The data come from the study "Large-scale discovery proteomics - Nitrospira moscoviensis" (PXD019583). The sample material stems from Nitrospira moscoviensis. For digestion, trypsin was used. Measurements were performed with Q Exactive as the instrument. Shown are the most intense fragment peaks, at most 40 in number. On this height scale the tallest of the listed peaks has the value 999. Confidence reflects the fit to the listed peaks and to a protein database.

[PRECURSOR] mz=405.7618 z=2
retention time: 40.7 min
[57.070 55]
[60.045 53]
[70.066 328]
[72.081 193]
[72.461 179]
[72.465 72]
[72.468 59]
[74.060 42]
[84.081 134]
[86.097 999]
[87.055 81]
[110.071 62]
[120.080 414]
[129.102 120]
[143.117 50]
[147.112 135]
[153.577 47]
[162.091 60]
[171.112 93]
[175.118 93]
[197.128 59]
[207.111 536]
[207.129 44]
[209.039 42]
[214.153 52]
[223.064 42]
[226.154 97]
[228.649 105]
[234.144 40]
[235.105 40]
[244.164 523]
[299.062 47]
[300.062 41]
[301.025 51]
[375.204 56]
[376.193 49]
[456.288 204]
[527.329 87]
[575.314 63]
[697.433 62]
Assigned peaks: 175.118 y1; 456.288 y4; 228.649 y4^2+; 527.329 y5; 697.433 y7; 171.112 b2; 143.117 a2; 70.066 Imm-P; 86.097 Imm-L/I
Peptide: LGLAPLAR [98%]
Mods: none
Theoretical neutral mass: 809.5123 Da
Matched intensity: 37%
Backbone bonds with an ion: 5 of 7
Protein: Acetyl-CoA acetyltransferase (atoB, A0A0K2G6M4)
Protein positions: 270-277
Species: Nitrospira moscoviensis
Observed mass: 809.509 Da
Order not shown by the fragments: P5-A7